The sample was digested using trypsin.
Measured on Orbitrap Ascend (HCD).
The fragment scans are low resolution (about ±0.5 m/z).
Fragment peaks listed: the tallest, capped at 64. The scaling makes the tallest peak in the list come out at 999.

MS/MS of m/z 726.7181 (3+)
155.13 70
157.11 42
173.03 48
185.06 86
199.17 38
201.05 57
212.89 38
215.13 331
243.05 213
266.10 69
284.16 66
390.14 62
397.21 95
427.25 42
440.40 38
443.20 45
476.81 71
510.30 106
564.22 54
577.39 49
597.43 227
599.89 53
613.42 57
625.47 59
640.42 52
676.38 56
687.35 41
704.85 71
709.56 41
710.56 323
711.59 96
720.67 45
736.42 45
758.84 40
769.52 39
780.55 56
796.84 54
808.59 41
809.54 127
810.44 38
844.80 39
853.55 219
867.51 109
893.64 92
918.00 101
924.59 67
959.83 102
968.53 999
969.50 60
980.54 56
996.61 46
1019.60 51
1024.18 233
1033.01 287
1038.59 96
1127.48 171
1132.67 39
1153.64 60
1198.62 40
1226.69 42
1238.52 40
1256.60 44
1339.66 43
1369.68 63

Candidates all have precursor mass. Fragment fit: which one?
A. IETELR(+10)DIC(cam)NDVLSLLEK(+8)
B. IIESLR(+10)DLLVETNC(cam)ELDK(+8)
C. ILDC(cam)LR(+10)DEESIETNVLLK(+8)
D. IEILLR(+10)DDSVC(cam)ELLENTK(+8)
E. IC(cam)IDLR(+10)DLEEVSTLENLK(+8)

The answer is A, IETELR(+10)DIC(cam)NDVLSLLEK(+8). Per candidate, the matched b and y ions number 21 for A, 3 for B, 5 for C, 5 for D and 2 for E.

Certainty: very strong
Marked peaks: 968.53 -> y16^2, 215.13 -> a2, 710.56 -> y6, 1033.01 -> y17^2, 1024.18 -> y17-H2O^2, 597.43 -> y5, 853.55 -> y14^2, 243.05 -> b2, 809.54 -> y7, 867.51 -> b7, 510.30 -> y4, 959.83 -> y16-H2O^2 or y16-NH3^2, 918.00 -> y15^2, 711.59 -> y6 isotope, 1038.59 -> y9, 397.21 -> y3, 704.85 -> y12-H2O^2, 155.13 -> y1, 266.10 -> y2-H2O, 924.59 -> y8, 284.16 -> y2, 1369.68 -> b11, 676.38 -> b11-H2O^2, 980.54 -> b8, 796.84 -> y13^2, 599.89 -> y10^2, 1198.62 -> y10, 810.44 -> y7 isotope, 199.17 -> y3^2